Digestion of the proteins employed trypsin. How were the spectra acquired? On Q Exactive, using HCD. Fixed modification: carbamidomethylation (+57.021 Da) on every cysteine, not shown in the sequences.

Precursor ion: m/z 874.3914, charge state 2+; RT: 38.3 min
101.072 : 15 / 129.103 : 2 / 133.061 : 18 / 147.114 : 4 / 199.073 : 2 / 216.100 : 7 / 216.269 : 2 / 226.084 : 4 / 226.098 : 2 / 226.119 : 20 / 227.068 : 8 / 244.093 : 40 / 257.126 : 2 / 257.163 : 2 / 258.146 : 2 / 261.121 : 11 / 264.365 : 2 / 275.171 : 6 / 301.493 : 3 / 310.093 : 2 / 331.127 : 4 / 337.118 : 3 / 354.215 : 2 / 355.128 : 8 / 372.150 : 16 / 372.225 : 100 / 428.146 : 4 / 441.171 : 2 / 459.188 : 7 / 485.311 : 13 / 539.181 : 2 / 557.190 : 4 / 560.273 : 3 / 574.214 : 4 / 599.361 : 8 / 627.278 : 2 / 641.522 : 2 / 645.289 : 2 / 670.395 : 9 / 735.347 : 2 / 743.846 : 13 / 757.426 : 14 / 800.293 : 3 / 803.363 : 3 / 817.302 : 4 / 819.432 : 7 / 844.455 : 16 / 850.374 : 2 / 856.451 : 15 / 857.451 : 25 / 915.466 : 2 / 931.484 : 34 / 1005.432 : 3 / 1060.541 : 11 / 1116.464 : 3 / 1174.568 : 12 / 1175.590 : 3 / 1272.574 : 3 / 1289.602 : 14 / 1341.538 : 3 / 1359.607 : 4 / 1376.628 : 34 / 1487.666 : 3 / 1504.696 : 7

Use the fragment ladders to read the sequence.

The precursor is at m/z 874.3914, its charge is 2+, and its neutral mass is 1746.768 Da.

y ions, from the C-terminus, starting at water plus a proton (19.018):
y1 147.114: +128.096 = K
y2 275.171: +128.057 = Q
y3 372.225: +97.054 = P
y4 485.311: +113.086 = L/I
y5 599.361: +114.050 = N
y6 670.395: +71.034 = A
y7 757.426: +87.031 = S
y8 844.455: +87.029 = S
y9 931.484: +87.029 = S
y10 1060.541: +129.057 = E
y11 1174.568: +114.027 = N
y12 1289.602: +115.034 = D
y13 1376.628: +87.026 = S
y14 1504.696: +128.068 = Q
From the last y ion to the whole peptide (MH+): 243.08 = a gap consistent with D + Q, or E + N

We read the b series from the N-terminus, starting from a proton (1.007):
b2 244.093: +243.086 = a gap consistent with D + Q, or E + N, or G + W
b3 372.150: +128.057 = Q
b4 459.188: +87.038 = S
b5 574.214: +115.026 = D
b7 817.302: +243.088 = a gap consistent with D + Q, or E + N, or G + W

So far the sequence reads [243.086]QSDNESSSANLPQK, with masses in place of the unread parts. L stands for leucine or isoleucine, which have the same mass.

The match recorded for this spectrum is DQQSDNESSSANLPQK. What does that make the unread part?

Gap 243.086 -> DQ (243.086)
The peptide's calculated mass is 1746.766 Da.

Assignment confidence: very high, 99%
Annotated peaks:
m/z 147.114: y1 +K
m/z 275.171: y2 +Q
m/z 372.225: y3 +P
m/z 485.311: y4 +L
m/z 599.361: y5 +N
m/z 670.395: y6 +A
m/z 757.426: y7 +S
m/z 844.455: y8 +S
m/z 931.484: y9 +S
m/z 1060.541: y10 +E
m/z 1174.568: y11 +N
m/z 1289.602: y12 +D
m/z 1376.628: y13 +S
m/z 1504.696: y14 +Q
m/z 244.093: b2 +DQ
m/z 372.150: b3 +Q
m/z 459.188: b4 +S
m/z 574.214: b5 +D
m/z 817.302: b7 +NE
m/z 129.103: y1-H2O
m/z 257.163: y2-H2O
m/z 258.146: y2-NH3
m/z 354.215: y3-H2O
m/z 1272.574: y12-NH3
m/z 1359.607: y13-NH3
m/z 1487.666: y14-NH3
m/z 743.846: y14-H2O^2
m/z 226.084: b2-H2O
m/z 227.068: b2-NH3
m/z 355.128: b3-NH3
m/z 441.171: b4-H2O
m/z 557.190: b5-NH3
m/z 216.100: a2
m/z 226.119: int. PQ
m/z 257.126: int. QQ
m/z 331.127: int. QSD
m/z 101.072: imm. Q